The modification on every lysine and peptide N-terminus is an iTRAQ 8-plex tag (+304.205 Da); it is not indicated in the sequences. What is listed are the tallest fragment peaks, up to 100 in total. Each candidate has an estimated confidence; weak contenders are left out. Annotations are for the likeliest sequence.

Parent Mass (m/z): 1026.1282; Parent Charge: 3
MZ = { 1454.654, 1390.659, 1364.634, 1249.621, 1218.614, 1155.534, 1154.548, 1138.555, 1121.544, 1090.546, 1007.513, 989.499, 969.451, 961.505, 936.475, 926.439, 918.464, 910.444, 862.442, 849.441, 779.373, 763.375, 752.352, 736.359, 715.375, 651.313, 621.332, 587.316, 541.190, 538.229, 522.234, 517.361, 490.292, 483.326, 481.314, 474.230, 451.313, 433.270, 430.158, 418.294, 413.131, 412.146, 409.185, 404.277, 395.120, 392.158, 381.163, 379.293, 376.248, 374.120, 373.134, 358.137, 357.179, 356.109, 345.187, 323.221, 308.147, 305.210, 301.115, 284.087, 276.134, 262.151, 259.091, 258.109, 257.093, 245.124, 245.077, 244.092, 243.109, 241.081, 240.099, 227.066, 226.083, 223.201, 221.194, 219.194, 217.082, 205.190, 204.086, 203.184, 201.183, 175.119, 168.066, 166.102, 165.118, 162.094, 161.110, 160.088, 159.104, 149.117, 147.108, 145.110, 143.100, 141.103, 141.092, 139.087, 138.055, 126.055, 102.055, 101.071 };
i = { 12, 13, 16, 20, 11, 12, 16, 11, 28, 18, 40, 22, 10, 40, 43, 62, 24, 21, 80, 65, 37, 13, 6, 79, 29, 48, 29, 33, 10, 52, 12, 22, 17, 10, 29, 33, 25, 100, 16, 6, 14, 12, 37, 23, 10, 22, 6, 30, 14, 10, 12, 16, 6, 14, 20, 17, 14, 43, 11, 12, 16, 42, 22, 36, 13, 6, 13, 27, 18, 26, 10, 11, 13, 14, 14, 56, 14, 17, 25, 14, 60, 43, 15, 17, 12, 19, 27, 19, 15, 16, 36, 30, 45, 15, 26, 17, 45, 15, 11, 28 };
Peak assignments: 175.119 -> y1 +R, 262.151 -> y2 +S, 409.185 -> y3 +M[+15.9949], 538.229 -> y4 +E, 651.313 -> y5 +L, 779.373 -> y6 +Q, 926.439 -> y7 +F, 1154.548 -> y9 +EV, 1454.654 -> y12 +GDQ, 433.270 -> b1 +Q, 490.292 -> b2 +G, 621.332 -> b3 +M, 736.359 -> b4 +D, 849.441 -> b5 +L, 936.475 -> b6 +S, 1007.513 -> b7 +A, 1121.544 -> b8 +N, 1249.621 -> b9 +Q, 1364.634 -> b10 +D, 245.124 -> y2-NH3, 345.187 -> y3-CH4SO, 392.158 -> y3-NH3, 474.230 -> y4-CH4SO, 587.316 -> y5-CH4SO, 715.375 -> y6-CH4SO, 862.442 -> y7-CH4SO, 961.505 -> y8-CH4SO, 1090.546 -> y9-CH4SO, 1218.614 -> y10-CH4SO, 1390.659 -> y12-CH4SO, 918.464 -> b6-H2O, 989.499 -> b7-H2O, 301.115 -> int(GDQ), 356.109 -> int(DEE-H2O), 357.179 -> int(QEV), 358.137 -> int(NQD), 373.134 -> int(QDE), 374.120 -> int(DEE), 430.158 -> int(EGDQ), 101.071 -> imm Q, 102.055 -> imm E, 305.210 -> cleaved tag
Candidate peptides:
  QGMDLSANQDEEGDQEVFQLEM[+15.9949]SR (99%)
Modified residues: oxidation on M22 | Molecular formula: C118[13C]7H198N35[15N]O50S2 | Theoretical neutral mass: 3075.3704 Da | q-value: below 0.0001 | Neutral mass: 3075.363 Da | Stretches of unproven order: G13-Q15, E16-V17

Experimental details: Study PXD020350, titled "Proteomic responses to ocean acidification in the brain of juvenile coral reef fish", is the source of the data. The sample material stems from Acanthochromis polyacanthus. Sample details: material: whole brain; time: juvenile, 5 weeks old; extract: protein, tryptic peptides, SCX fractionated; mixed channels: control and elevated CO2 (short-term, long-term, inter-generational) for sensitive and tolerant parental phenotypes. Proteins were proteolysed with trypsin. The mass spectrometer used for acquisition was Q Exactive HF.